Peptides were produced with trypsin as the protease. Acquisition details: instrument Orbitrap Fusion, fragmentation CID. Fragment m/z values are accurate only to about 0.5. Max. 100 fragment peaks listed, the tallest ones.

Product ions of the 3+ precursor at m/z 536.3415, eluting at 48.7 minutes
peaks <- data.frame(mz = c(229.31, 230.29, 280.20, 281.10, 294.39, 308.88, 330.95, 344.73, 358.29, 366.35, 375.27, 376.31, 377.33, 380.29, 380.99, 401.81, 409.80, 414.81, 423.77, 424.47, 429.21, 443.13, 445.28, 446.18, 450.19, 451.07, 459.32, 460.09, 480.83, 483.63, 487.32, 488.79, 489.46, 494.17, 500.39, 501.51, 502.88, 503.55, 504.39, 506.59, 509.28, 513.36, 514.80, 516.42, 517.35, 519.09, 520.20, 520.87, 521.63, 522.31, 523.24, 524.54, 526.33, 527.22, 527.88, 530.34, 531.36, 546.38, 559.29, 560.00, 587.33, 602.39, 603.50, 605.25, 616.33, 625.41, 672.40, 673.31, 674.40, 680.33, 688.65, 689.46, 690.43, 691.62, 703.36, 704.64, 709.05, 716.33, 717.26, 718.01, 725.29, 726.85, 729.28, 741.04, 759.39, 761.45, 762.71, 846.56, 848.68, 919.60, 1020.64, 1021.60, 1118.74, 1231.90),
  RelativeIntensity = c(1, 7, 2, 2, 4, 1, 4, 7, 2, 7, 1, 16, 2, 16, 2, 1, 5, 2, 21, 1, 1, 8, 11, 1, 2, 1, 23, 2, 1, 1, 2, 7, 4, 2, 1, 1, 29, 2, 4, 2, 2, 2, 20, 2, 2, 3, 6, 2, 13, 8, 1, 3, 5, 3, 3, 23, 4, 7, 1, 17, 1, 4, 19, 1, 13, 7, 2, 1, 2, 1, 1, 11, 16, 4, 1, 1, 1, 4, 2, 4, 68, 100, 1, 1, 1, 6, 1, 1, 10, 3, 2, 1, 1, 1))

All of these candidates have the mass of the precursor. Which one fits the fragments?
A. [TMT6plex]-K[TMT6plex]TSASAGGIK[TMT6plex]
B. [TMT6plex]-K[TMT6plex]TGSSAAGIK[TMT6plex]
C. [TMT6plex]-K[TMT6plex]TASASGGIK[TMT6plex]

C

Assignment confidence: very strong
Fragment annotation:
376.31: y1
489.46: y2
546.38: y3
603.50: y4
690.43: y5
761.45: y6
848.68: y7
919.60: y8
1020.64: y9
294.39: b1++
344.73: b2++
380.29: b3++
423.77: b4++
459.32: b5++
502.88: b6++
560.00: b8++
616.33: b9++
358.29: y1-H2O
522.31: b7-H2O++
530.34: p-H2O+++
377.33: y1 M+1
691.62: y5 M+1
1021.60: y9 M+1